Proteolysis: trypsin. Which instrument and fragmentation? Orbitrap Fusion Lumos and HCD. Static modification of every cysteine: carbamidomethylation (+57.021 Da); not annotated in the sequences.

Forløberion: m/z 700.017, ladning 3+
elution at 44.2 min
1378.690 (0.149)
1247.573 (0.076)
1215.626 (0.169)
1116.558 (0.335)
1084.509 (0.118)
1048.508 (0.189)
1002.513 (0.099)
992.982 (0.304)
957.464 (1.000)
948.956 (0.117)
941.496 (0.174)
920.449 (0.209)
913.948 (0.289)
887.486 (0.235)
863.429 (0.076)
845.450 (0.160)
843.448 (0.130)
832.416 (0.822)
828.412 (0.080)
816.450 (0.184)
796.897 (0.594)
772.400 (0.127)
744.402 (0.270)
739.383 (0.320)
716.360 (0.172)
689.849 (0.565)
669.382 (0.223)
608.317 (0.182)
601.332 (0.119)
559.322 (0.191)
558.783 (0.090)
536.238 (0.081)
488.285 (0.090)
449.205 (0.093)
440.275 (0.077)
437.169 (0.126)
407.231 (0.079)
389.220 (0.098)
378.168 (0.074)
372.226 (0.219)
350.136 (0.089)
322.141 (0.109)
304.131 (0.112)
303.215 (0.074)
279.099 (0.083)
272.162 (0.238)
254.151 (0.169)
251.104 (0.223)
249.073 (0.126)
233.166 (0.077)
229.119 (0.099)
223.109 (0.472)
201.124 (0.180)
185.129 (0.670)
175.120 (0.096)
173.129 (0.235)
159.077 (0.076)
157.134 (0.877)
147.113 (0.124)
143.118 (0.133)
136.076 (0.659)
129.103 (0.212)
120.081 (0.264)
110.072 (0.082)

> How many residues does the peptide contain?
The peptide is 19 residues long.

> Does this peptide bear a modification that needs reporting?
Modifications to report: none.

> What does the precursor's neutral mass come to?
Evaluating 3 × (m/z − 1.00728) gives 2097.029 Da.

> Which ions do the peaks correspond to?
mz,ion
110.072,Imm-H
120.081,Imm-F
129.103,y1-H2O
136.076,Imm-Y
147.113,y1
157.134,a2
159.077,int. AS
185.129,b2
223.109,int. SY-CO
251.104,int. SY
254.151,b3-H2O
272.162,b3
303.215,y2
304.131,int. ASY-H2O
322.141,int. ASY
350.136,int. YAD
378.168,int. DVY
437.169,int. SYAD
440.275,y3
449.205,int. YADV
558.783,y10++
608.317,y11++
669.382,y6
689.849,y12++
739.383,y13++
796.897,y14++
816.450,y7
832.416,y15++
887.486,y8
913.948,y16++
948.956,y17-NH3++
957.464,y17++
992.982,y18++
1002.513,y9
1116.558,y10
1215.626,y11
1378.690,y12

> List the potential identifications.
LASYADVYVNDAFGTAHRK, probability 99%

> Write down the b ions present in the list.
b2 and b3.

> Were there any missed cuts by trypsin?
1, located after R18.

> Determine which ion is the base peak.
m/z 957.464 = y17++; the last 17 residues (SYADVYVNDAFGTAHRK), charge 2+.

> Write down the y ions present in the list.
y1, y2, y3, y6, y7, y8, y9, y10, y11, y12, y13, y14, y15, y16, y17 and y18.